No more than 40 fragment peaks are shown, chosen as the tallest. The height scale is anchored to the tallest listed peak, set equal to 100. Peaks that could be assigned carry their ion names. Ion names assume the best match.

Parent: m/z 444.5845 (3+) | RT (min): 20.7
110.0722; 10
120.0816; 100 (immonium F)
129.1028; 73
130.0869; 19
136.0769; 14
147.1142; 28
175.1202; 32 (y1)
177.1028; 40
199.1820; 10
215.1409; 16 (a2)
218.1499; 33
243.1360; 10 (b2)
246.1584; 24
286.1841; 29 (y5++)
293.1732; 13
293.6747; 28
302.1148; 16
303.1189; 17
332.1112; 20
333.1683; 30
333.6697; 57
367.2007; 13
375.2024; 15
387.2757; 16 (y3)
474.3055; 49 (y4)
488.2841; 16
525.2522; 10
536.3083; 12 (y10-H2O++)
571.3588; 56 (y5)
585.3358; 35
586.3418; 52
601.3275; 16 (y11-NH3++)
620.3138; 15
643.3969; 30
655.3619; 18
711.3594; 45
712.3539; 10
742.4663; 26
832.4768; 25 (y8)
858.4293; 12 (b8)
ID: LEEKGGFPSVLR
Assignment confidence: very strong, 99%
Mods: none
Elemental formula: C60H98N16O18
Monoisotopic mass: 1330.7245 Da
Precursor mass error: +5.4 ppm
Explained intensity: 34%
Bond coverage: 6 of 11
Order not fixed by the main ion series: L1-E2, E3-K4, G5-F7, V10-L11

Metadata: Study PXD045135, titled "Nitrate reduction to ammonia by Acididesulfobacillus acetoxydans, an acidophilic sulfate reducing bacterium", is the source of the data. Origin (species): Acididesulfobacillus acetoxydans. Conditions of this sample: strain: DSM 29876; material: cells; medium: anoxic basal medium with glycerol and yeast extract; time: mid-exponential phase; treatment: nitrate as electron acceptor (20 mM nitrate). Proteins were proteolysed with trypsin. The peptide ions were fragmented by HCD; the mass spectrometer was Orbitrap Exploris 480.